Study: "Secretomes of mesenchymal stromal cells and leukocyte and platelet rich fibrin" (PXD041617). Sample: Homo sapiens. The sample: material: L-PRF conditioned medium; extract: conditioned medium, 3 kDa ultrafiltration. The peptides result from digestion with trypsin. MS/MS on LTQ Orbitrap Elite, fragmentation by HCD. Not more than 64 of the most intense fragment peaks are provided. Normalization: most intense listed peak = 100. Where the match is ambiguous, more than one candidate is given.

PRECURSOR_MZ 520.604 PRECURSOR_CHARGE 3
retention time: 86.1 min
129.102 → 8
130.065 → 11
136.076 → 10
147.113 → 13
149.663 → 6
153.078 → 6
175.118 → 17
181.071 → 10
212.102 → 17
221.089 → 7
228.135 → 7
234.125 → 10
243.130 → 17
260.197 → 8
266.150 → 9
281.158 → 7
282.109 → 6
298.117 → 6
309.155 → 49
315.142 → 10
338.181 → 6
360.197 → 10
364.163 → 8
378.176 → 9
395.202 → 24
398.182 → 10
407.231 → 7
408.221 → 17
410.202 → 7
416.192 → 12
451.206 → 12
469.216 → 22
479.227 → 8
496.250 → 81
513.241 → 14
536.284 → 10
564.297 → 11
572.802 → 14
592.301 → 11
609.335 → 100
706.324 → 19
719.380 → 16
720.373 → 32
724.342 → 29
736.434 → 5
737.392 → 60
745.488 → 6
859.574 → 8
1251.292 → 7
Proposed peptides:
- QWTPPNVQLTGYR (confident, 99%)
Theoretical neutral mass: 1558.7892 Da; Matched intensity: 77%; Observed mass: 1558.790 Da; Order not shown by the fragments: Q1-W2, P5-N6
Fragment assignments:
175.12 y1+ +R
338.18 y2+ +Y
395.20 y3+ +G
496.25 y4+ +T
609.34 y5+ +L
737.39 y6+ +Q
572.80 y10++
315.14 b2+ +QW
416.19 b3+ +T
513.24 b4+ +P
724.34 b6+ +PN
378.18 y3-NH3+
479.23 y4-NH3+
592.30 y5-NH3+
719.38 y6-H2O+
720.37 y6-NH3+
360.20 y6-H2O++
564.30 y10-NH3++
298.12 b2-NH3+
398.18 b3-H2O+
706.32 b6-H2O+
212.10 int(PN)
221.09 int(GY)
228.14 int(VQ)
309.16 int(PPN)
408.22 int(PPNV)
410.20 int(TPPN)
536.28 int(PPNVQ)
136.08 imm Y